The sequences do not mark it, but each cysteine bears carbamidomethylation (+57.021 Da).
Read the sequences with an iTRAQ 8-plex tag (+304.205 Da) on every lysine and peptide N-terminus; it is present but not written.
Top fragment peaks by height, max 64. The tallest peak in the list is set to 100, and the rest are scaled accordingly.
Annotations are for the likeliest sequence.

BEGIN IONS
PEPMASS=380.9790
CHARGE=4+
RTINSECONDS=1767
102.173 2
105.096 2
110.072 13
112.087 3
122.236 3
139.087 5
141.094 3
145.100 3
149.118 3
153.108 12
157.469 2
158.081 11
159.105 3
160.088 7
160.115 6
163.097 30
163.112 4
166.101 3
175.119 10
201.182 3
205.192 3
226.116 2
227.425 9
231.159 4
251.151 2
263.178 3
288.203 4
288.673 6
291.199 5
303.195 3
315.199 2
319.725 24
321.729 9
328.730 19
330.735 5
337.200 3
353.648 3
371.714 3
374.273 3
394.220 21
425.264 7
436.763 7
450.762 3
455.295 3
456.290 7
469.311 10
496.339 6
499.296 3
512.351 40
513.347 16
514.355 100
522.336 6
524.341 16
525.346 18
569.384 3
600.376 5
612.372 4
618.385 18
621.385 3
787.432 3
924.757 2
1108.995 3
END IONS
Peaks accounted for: [(175.12, "y1"), (288.20, "y2"), (425.26, "y3"), (524.34, "y4"), (621.39, "y5"), (231.16, "b1(2+)"), (288.67, "b2(2+)"), (337.20, "b3(2+)"), (787.43, "b4"), (394.22, "b4(2+)"), (450.76, "b5(2+)"), (499.30, "b6(2+)"), (110.07, "imm H"), (112.09, "imm R-17")]
Potential peptides:
1. RDPNLPVHIR, 99%
Modified residues: only the fixed ones; Chemical formula: C60[13C]7H113N22[15N]O17; Precursor error: -1.4 ppm; Bonds covered: 9 of 9; Observed mass: 1519.887 Da

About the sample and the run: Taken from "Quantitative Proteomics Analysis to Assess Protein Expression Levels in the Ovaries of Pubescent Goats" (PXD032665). The origin of the sample is Capra hircus. Conditions of this sample: strain: Anhui white goat; material: ovary; itraq mix: prepubertal and pubertal ovaries. The peptides come from proteins digested with trypsin. Tandem mass spectra were obtained on Q Exactive HF.